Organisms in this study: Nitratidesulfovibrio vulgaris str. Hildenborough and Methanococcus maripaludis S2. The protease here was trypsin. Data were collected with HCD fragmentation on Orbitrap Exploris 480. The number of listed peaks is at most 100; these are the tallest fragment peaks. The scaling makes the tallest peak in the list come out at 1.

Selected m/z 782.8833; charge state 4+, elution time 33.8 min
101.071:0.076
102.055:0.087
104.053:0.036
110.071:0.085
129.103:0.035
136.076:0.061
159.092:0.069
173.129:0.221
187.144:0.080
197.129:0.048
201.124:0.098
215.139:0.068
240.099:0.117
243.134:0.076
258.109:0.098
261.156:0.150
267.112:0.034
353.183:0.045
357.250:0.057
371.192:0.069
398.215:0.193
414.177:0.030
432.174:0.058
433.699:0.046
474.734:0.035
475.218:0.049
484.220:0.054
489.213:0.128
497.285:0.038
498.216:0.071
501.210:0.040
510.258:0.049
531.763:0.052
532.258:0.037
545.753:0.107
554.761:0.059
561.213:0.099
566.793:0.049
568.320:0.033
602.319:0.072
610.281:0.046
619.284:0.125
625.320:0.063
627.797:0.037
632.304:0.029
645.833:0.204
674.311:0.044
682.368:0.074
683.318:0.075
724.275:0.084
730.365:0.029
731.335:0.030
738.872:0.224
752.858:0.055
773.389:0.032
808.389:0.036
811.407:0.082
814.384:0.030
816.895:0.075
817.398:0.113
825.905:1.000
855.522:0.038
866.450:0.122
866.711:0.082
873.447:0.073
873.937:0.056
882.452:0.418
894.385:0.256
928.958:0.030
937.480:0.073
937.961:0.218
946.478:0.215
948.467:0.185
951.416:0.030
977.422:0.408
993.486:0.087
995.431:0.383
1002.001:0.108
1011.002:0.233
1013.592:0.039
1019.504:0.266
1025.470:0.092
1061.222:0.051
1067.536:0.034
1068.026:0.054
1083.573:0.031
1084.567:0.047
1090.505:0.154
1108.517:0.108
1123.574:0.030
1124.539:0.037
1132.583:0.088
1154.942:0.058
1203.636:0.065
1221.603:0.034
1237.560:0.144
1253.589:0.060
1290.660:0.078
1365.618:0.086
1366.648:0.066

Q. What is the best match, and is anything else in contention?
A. YMHEYGLTIEQLSSWSAIAHENAVHNK (0.99)

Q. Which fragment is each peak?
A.
261.156,y2 +NK
398.215,y3 +H
497.285,y4 +V
568.320,y5 +A
682.368,y6 +N
811.407,y7 +E
948.467,y8 +H
474.734,y8^2+
1019.504,y9 +A
510.258,y9^2+
1132.583,y10 +I
566.793,y10^2+
1203.636,y11 +A
602.319,y11^2+
1290.660,y12 +S
645.833,y12^2+
738.872,y13^2+ +W
825.905,y15^2+ +SS
882.452,y16^2+ +L
946.478,y17^2+ +Q
1011.002,y18^2+ +E
1067.536,y19^2+ +I
432.174,b3 +YMH
561.213,b4 +E
724.275,b5 +Y
894.385,b7 +GL
995.431,b8 +T
498.216,b8^2+
1108.517,b9 +I
554.761,b9^2+
1237.560,b10 +E
619.284,b10^2+
1365.618,b11 +Q
683.318,b11^2+
129.103,y1-18
730.365,y13-17^2+
773.389,y14-18^2+
816.895,y15-18^2+
817.398,y15-17^2+
873.447,y16-18^2+
873.937,y16-17^2+
937.480,y17-18^2+
937.961,y17-17^2+
1002.001,y18-18^2+
977.422,b8-18
489.213,b8-18^2+
1090.505,b9-18
545.753,b9-18^2+
610.281,b10-18^2+
674.311,b11-18^2+
731.335,b12-17^2+
267.112,a2
173.129,LS-28 internal
187.144,LT-28 internal
197.129,LT-18 internal
201.124,LS internal
215.139,LT internal
240.099,EQ-18 internal
243.134,IE internal
258.109,EQ internal
353.183,IEQ-18 internal
371.192,IEQ internal
101.071,imm. Q
102.055,imm. E
104.053,imm. M
110.071,imm. H
136.076,imm. Y
159.092,imm. W

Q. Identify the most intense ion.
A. m/z 825.905 corresponds to y15^2+, i.e. the last 15 residues (SSWSAIAHENAVHNK), charge 2+.

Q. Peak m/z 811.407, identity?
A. For m/z 811.407, the assignment is y7: the last 7 residues (ENAVHNK), charge 1+.

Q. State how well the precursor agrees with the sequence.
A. Error +7.0 ppm vs. calculated m/z 782.8778.